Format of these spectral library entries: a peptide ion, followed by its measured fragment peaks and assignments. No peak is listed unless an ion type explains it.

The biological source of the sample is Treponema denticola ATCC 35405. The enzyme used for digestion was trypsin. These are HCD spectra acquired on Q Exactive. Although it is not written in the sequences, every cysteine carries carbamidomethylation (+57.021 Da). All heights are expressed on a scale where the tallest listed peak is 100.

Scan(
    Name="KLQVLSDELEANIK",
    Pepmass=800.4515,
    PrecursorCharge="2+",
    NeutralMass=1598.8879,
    mz_array=[129.103, 130.087, 147.113, 183.113, 186.088, 200.140, 201.124, 224.176, 228.135, 242.150, 242.187, 243.133, 260.197, 332.109, 341.219, 352.236, 353.217, 357.214, 370.246, 374.240, 441.320, 445.195, 445.278, 469.314, 574.321, 582.398, 816.447, 913.499, 931.471, 1018.508, 1026.584, 1131.591, 1230.661, 1340.712, 1341.697, 1358.719],
    intensity_array=[100, 24, 43, 14, 9, 26, 6, 10, 21, 21, 11, 7, 20, 9, 17, 17, 9, 10, 14, 17, 10, 12, 27, 10, 14, 9, 9, 17, 8, 26, 11, 27, 10, 6, 8, 6],
    annotation=["y1-H2O", "y1-NH3", "y1", "int LS-H2O", "int AN", "int QV-CO", "int LS", "b2-H2O", "int QV", "int LQ", "b2", "int EL", "y2", "int SDE", "int LQV", "b3-H2O", "b3-NH3", "y3-NH3", "b3", "y3", "a4", "int LSDE", "y4", "b4", "y5", "b5", "y7", "b8", "y8", "y9", "b9", "y10", "y11", "b12", "y12-NH3", "y12"]
)
Match confidence: 0.99

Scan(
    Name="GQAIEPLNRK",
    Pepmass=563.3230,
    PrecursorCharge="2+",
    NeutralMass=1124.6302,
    mz_array=[129.102, 130.086, 147.113, 157.134, 158.093, 169.061, 183.149, 185.129, 186.087, 211.144, 215.139, 240.098, 243.134, 257.125, 303.213, 313.187, 314.201, 325.187, 342.214, 369.716, 370.212, 400.231, 417.255, 454.231, 481.289, 530.342, 610.369, 627.394, 738.427, 756.437, 869.520, 940.559],
    intensity_array=[21, 8, 9, 17, 5, 35, 3, 10, 95, 3, 8, 10, 7, 63, 3, 4, 9, 10, 5, 9, 4, 6, 6, 2, 7, 4, 15, 100, 9, 38, 23, 32],
    annotation=["y1-H2O", "y1-NH3", "y1", "int AI-CO", "a2", "b2-NH3", "int PL-CO", "int AI", "b2", "int PL", "int IE-CO", "b3-NH3", "int IE", "b3", "y2", "int QAI", "y5^2", "int PLN", "a4", "y6-H2O^2", "b4", "y3-NH3", "y3", "int EPLN", "int PLNR", "y4", "y5-NH3", "y5", "y6-H2O", "y6", "y7", "y8"]
)
Match confidence: 0.99

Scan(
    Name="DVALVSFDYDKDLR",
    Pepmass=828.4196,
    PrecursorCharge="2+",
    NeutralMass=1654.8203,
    mz_array=[120.081, 136.076, 157.134, 158.093, 171.113, 175.119, 185.129, 185.165, 187.108, 207.113, 213.160, 215.103, 235.107, 244.129, 271.176, 284.197, 286.140, 288.203, 350.134, 371.229, 399.224, 403.230, 522.221, 531.326, 579.776, 629.316, 646.353, 792.395, 809.416, 907.424, 924.441, 1071.512, 1140.530, 1141.526, 1158.543, 1257.612, 1370.691, 1441.739],
    intensity_array=[5, 8, 7, 2, 2, 18, 11, 5, 47, 5, 3, 80, 3, 2, 3, 5, 100, 83, 5, 5, 18, 3, 3, 20, 4, 3, 3, 2, 22, 1, 9, 8, 2, 4, 38, 21, 5, 3],
    annotation=["F immonium", "Y immonium", "int AL-CO", "y1-NH3", "int VA", "y1", "int AL", "int LV-CO", "a2", "int SF-CO", "int LV", "b2", "int SF", "int DK", "y2-NH3", "int VAL", "b3", "y2", "int SFD", "a4", "b4", "y3", "int DYDK", "y4", "y9^2", "y10^2", "y5", "y6-NH3", "y6", "y7-NH3", "y7", "y8", "y9-H2O", "y9-NH3", "y9", "y10", "y11", "y12"]
)
Match confidence: 0.99

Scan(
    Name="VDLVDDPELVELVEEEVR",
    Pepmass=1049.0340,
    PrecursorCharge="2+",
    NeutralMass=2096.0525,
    mz_array=[158.093, 175.119, 185.165, 187.107, 199.108, 201.124, 213.087, 213.160, 215.103, 227.103, 229.118, 243.137, 274.188, 300.192, 328.187, 330.130, 340.188, 342.130, 342.205, 399.262, 403.232, 427.260, 439.256, 443.214, 455.217, 457.156, 532.273, 568.301, 657.308, 661.316, 681.384, 760.383, 873.469, 984.493, 1002.511, 1101.580, 1214.664, 1343.708, 1440.760, 1555.784, 1670.814, 1769.875],
    intensity_array=[3, 17, 12, 6, 4, 9, 3, 8, 28, 15, 14, 3, 17, 6, 51, 10, 13, 5, 4, 5, 7, 3, 5, 8, 3, 3, 13, 4, 3, 13, 4, 14, 18, 4, 31, 28, 17, 7, 100, 14, 24, 5],
    annotation=["y1-NH3", "y1", "int LV-CO", "a2", "int PE-CO", "int DL-CO", "int DP", "int LV", "b2", "int PE", "int DL", "int EL", "y2", "a3", "b3", "int VDD", "int PEL", "int DPE", "int ELV", "a4", "y3", "b4", "int PELV", "int DLVD", "int DPEL", "int DDPE", "y4", "int PELVE", "b6", "y5", "int PELVEL", "y6", "y7", "y8-H2O", "y8", "y9", "y10", "y11", "y12", "y13", "y14", "y15"]
)
Match confidence: 0.99